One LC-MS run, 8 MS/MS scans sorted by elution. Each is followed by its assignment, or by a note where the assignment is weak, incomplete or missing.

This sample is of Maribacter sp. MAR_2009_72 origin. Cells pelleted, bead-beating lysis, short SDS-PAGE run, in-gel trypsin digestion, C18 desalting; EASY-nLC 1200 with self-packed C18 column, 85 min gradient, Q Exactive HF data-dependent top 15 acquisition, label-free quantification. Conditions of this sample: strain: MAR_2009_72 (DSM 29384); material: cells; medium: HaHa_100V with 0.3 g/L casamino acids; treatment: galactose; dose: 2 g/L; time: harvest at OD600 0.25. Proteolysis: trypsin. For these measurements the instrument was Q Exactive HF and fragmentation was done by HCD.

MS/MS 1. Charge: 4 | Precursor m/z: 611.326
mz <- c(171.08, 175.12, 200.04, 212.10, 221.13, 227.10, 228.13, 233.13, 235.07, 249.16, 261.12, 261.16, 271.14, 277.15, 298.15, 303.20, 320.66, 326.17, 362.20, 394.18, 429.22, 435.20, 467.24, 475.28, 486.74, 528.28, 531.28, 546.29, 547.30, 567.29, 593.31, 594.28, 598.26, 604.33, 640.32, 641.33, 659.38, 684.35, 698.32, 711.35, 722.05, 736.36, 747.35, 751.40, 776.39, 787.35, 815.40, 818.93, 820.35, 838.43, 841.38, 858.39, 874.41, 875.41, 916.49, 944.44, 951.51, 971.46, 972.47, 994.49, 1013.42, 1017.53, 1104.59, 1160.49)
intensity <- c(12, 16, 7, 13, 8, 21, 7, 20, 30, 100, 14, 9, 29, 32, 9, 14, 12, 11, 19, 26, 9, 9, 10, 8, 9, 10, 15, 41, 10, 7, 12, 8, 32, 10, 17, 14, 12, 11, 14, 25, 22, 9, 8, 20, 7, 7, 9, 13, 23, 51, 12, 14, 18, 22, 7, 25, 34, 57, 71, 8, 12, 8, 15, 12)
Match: LYLNDGKGNFTLSTEKLPSTNK isolated at M+2 (probable, 90%)
Intensity explained: 24%
Bonds covered: 8 of 21
Identified fragments: 261.16 y2, 362.20 y3, 546.29 y5, 1104.59 y10, 818.93 y15^2, 684.35 y19^3, 722.05 y20^3, 776.39 y21^3, 277.15 b2, 528.28 y5-H2O, 249.16 a2

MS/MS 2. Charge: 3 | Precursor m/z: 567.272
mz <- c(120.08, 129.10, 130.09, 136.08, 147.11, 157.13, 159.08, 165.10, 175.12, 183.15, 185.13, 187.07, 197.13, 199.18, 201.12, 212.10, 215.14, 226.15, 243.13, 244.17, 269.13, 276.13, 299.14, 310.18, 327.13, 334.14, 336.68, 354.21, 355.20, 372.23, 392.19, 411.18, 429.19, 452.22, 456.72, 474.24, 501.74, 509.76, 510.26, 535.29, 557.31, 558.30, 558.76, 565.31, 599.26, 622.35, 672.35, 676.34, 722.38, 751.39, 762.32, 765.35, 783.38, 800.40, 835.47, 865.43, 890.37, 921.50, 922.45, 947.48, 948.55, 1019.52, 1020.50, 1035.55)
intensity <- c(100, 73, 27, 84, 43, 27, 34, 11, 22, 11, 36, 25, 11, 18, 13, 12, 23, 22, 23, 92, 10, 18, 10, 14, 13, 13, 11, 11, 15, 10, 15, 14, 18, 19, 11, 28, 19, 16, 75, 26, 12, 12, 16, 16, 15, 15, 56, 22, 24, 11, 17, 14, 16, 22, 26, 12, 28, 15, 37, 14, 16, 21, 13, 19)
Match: YYASLGYSDQGAIYK isolated at M+1 (unlikely, 35%); alternatively anything else (likely, 65%)
Identified fragments: 147.11 y1, 310.18 y2, 327.13 b2, 129.10 y1-H2O, 130.09 y1-NH3, 299.14 a2, 136.08 imm Y

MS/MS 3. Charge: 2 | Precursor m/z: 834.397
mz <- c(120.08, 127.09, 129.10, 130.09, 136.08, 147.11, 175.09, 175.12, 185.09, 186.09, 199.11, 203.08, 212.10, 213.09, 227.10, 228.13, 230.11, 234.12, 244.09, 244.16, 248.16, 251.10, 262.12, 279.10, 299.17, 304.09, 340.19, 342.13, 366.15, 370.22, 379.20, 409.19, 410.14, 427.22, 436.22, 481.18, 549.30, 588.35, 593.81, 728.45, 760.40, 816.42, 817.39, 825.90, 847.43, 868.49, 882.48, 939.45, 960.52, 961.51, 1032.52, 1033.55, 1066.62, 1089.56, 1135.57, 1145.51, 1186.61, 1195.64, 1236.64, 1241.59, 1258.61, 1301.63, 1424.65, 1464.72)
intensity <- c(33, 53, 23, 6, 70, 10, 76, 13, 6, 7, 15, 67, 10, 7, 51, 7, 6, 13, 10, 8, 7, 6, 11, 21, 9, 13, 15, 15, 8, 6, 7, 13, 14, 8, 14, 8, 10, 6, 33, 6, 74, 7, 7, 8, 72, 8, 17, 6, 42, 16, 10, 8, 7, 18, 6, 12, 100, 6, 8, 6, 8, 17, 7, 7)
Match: AMYDPEISPNLGMTK isolated at M+1 (confident, 99%)
Intensity explained: 70%
Bonds covered: 12 of 14
Identified fragments: 147.11 y1, 248.16 y2, 379.20 y3, 436.22 y4, 549.30 y5, 760.40 y7, 847.43 y8, 960.52 y9, 1089.56 y10, 1186.61 y11, 593.81 y11^2, 1301.63 y12, 1464.72 y13, 203.08 b2, 366.15 b3, 481.18 b4, 129.10 y1-H2O, 130.09 y1-NH3, 175.09 a2, 185.09 int(SP), 199.11 int(PE-CO), 212.10 int(PN), 213.09 int(DP), 227.10 int(PE), 251.10 int(YD-CO), 279.10 int(YD), 340.19 int(PEI), 342.13 int(DPE), 410.14 int(MYD), 427.22 int(PEIS), 136.08 imm Y

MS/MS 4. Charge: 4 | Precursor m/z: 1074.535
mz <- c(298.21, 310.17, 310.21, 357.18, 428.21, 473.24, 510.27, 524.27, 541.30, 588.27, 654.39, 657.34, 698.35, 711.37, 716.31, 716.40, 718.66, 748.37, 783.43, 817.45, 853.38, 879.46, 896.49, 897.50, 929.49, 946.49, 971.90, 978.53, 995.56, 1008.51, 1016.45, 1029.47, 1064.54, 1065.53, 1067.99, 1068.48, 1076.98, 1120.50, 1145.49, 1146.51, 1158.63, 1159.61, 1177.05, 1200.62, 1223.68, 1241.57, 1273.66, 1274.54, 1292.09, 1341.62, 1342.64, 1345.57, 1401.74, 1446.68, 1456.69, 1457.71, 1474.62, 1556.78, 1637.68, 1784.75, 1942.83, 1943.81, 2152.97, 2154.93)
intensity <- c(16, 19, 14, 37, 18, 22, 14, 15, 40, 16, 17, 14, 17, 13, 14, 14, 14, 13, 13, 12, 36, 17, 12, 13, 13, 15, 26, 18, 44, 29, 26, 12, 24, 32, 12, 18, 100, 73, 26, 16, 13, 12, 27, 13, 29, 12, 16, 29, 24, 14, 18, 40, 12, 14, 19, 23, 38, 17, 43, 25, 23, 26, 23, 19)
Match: AIINELQNVYDKPIVTEISPLGTFYEAEEYHQDYYK isolated at M+2 (confident, 99%)
Intensity explained: 68%
Bonds covered: 27 of 35
Identified fragments: 310.17 y2, 473.24 y3, 588.27 y4, 716.31 y5, 853.38 y6, 1016.45 y7, 1145.49 y8, 1274.54 y9, 1345.57 y10, 1474.62 y11, 1637.68 y12, 1784.75 y13, 1942.83 y15, 971.90 y15^2, 2152.97 y17, 1076.98 y17^2, 1120.50 y18^2, 1177.05 y19^2, 1241.57 y20^2, 1292.09 y21^2, 1341.62 y22^2, 1446.68 y24^2, 298.21 b3, 541.30 b5, 654.39 b6, 896.49 b8, 995.56 b9, 1158.63 b10, 1273.66 b11, 1401.74 b12, 1067.99 y17-H2O^2, 1068.48 y17-NH3^2, 524.27 b5-NH3, 879.46 b8-NH3, 978.53 b9-NH3, 897.50 b16-H2O^2, 310.21 int(PIV), 357.18 int(INE)

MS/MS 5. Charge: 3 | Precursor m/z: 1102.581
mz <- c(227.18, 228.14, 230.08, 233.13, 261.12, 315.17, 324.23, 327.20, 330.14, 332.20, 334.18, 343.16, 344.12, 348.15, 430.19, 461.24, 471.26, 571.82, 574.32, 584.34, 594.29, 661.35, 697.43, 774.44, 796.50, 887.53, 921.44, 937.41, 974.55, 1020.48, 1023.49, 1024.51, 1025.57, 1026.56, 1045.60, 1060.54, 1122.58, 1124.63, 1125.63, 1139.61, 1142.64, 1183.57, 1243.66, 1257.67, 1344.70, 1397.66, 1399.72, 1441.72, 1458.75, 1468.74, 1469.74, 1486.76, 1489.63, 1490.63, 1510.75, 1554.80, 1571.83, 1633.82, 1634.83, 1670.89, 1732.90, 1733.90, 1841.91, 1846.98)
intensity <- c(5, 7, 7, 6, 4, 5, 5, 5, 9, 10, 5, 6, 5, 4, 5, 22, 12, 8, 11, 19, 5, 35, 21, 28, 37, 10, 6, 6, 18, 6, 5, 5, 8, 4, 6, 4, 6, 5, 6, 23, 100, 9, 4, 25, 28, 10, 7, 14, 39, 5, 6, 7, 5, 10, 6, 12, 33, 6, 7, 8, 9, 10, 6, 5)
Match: KNDILLVNDNPYSFVLNSDPASILSIENAK isolated at M+2 (confident, 99%)
Intensity explained: 87%
Bonds covered: 22 of 29
Identified fragments: 332.20 y3, 461.24 y4, 574.32 y5, 661.35 y6, 774.44 y7, 887.53 y8, 974.55 y9, 1045.60 y10, 1142.64 y11, 571.82 y11^2, 1257.67 y12, 1344.70 y13, 1458.75 y14, 1571.83 y15, 1670.89 y16, 471.26 b4, 584.34 b5, 697.43 b6, 796.50 b7, 1025.57 b9, 1139.61 b10, 1399.72 b12, 1486.76 b13, 1633.82 b14, 1732.90 b15, 315.17 y3-NH3, 1124.63 y11-H2O, 1125.63 y11-NH3, 1441.72 y14-NH3, 1554.80 y15-NH3, 1122.58 b10-NH3, 1468.74 b13-H2O, 1469.74 b13-NH3, 227.18 int(IL), 228.14 int(LN), 230.08 int(ND), 233.13 int(PY-CO), 261.12 int(PY), 327.20 int(LVN), 330.14 int(PYS-H2O), 334.18 int(SFV), 343.16 int(NDI), 344.12 int(NDN), 348.15 int(PYS), 430.19 int(LNSD), 594.29 int(PYSFV), 1634.83 b14+i, 1733.90 b15+i

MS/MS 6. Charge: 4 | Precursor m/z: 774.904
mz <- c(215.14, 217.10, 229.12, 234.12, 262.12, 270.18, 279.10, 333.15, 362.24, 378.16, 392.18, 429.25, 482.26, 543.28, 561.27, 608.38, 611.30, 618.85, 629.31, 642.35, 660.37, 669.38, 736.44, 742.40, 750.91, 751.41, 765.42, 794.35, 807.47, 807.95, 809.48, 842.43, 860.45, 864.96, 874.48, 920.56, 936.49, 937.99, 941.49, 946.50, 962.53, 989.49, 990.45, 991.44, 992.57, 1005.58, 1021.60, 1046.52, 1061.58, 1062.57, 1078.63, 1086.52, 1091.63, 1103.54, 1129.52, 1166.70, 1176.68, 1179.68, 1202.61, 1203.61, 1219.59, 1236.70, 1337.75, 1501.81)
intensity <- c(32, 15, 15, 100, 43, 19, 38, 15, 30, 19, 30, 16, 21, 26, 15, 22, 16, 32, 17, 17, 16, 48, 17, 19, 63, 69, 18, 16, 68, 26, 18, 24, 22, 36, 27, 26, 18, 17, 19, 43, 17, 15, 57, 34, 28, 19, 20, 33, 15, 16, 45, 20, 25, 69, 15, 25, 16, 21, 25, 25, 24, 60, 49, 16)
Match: NFADLKGDELVYDLYTGTGTIAQFVSKK isolated at M+3 (confident, 99%)
Intensity explained: 66%
Bonds covered: 18 of 27
Identified fragments: 362.24 y3, 608.38 y5, 736.44 y6, 807.47 y7, 920.56 y8, 1021.60 y9, 1078.63 y10, 1179.68 y11, 1236.70 y12, 618.85 y12^2, 1337.75 y13, 669.38 y13^2, 750.91 y14^2, 864.96 y16^2, 946.50 y17^2, 262.12 b2, 333.15 b3, 561.27 b5, 990.45 b9, 1103.54 b10, 1202.61 b11, 660.37 y13-H2O^2, 742.40 y14-NH3^2, 937.99 y17-NH3^2, 1086.52 b10-NH3, 543.28 b10-H2O^2, 234.12 a2, 215.14 int(TI), 229.12 int(DL), 279.10 int(YD), 392.18 int(YDL), 751.41 y14^2+i, 1203.61 b11+i

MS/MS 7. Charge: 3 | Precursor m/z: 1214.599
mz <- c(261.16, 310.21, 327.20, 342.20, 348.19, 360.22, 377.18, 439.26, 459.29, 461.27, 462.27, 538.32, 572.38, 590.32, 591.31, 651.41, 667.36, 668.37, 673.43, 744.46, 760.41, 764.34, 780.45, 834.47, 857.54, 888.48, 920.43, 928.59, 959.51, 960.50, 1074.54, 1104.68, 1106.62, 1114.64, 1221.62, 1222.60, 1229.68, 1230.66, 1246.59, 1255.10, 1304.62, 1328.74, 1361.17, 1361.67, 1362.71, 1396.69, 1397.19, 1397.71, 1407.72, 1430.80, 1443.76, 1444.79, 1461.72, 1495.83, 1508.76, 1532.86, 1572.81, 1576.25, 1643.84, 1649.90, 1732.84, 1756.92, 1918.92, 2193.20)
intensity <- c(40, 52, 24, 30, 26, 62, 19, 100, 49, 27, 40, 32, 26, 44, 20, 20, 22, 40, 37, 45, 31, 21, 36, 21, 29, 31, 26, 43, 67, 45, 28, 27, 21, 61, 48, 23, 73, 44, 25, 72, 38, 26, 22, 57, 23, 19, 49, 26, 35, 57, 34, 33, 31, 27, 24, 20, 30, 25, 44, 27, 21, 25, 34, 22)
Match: GVLGYTEEALVSQDFIGESHTSVFDAGAGIELNSK isolated at M+1 (confident, 99%)
Intensity explained: 35%
Bonds covered: 19 of 34
Identified fragments: 348.19 y3, 461.27 y4, 590.32 y5, 760.41 y7, 888.48 y9, 959.51 y10, 1074.54 y11, 1221.62 y12, 1407.72 y14, 1508.76 y15, 1732.84 y17, 1918.92 y19, 1255.10 y24^2, 1304.62 y25^2, 1361.17 y26^2, 1396.69 y27^2, 1576.25 y30^2, 327.20 b4, 591.31 b6, 920.43 b9, 1246.59 y24-NH3^2, 1361.67 y26^2+i, 1397.19 y27^2+i

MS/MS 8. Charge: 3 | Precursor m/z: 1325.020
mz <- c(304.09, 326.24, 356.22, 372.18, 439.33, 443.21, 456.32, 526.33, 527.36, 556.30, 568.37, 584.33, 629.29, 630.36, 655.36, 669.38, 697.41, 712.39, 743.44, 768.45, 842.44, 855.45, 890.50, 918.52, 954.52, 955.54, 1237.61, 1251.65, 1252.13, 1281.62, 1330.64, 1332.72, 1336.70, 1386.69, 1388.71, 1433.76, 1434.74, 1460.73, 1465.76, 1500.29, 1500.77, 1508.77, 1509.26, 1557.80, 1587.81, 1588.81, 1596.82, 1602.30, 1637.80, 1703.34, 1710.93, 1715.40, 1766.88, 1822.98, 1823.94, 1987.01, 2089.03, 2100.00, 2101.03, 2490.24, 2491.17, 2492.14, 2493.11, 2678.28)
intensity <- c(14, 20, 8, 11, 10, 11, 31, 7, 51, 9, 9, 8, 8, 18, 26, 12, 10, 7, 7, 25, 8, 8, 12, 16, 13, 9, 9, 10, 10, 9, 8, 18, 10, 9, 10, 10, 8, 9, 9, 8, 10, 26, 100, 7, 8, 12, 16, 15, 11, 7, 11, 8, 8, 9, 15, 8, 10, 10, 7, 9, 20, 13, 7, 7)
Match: LVILEEAWPFGN(+0.98)VATEITYHVQAHAFDYLDAPIVK isolated at M+2 (likely, 80%); alternatively LVILEEAWPFGNVATEITYHVQ(+0.98)AHAFDYLDAPIVK isolated at M+2 (unlikely, 5%)
Identified fragments for the leading candidate: 456.32 y4, 527.36 y5, 918.52 y8, 1251.65 y11, 1388.71 y12, 1587.81 y14, 1823.94 y16, 1987.01 y17, 1460.73 y26^2, 1509.26 y27^2, 1602.30 y28^2, 1637.80 y29^2, 1766.88 y31^2, 326.24 b3, 439.33 b4, 568.37 b5, 697.41 b6, 768.45 b7, 954.52 b8, 1500.77 y27-NH3^2, 356.22 int(ILE), 372.18 int(LEE), 443.21 int(LEEA), 1588.81 y14+i